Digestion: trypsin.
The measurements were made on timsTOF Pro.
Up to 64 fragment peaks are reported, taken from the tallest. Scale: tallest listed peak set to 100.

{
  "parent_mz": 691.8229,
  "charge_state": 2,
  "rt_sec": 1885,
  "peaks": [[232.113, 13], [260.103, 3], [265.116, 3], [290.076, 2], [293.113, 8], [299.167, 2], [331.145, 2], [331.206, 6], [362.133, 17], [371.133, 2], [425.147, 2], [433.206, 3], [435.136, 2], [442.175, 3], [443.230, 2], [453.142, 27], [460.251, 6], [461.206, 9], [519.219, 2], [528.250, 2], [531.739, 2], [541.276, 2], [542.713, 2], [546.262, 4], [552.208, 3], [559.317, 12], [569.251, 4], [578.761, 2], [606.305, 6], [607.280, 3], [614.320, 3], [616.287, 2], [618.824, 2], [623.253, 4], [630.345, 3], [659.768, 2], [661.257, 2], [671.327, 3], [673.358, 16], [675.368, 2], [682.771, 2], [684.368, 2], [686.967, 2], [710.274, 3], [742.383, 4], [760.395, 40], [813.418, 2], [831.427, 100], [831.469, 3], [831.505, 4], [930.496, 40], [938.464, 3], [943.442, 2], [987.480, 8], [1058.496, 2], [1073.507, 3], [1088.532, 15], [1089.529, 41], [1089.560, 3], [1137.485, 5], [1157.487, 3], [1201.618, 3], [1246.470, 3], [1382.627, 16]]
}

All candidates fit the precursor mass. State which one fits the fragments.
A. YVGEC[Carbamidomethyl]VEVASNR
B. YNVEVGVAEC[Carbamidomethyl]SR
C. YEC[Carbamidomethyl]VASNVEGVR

The answer is C, YEC[Carbamidomethyl]VASNVEGVR. The counts of b and y ions that match are 0 for A, 0 for B and 12 for C.

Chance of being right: 0.99
Fragment ions: 260.103 (int(C[Carbamidomethyl]V)); 265.116 (a2); 293.113 (b2); 331.145 (int(C[Carbamidomethyl]VA)); 331.206 (y3); 425.147 (a3); 435.136 (b3-H2O); 443.230 (y4-NH3); 453.142 (b3); 460.251 (y4); 552.208 (b4); 559.317 (y5); 623.253 (b5); 673.358 (y6); 710.274 (b6); 742.383 (y7-H2O); 760.395 (y7); 813.418 (y8-H2O); 831.427 (y8); 930.496 (y9); 1073.507 (y10-NH3); 1382.627 (parent)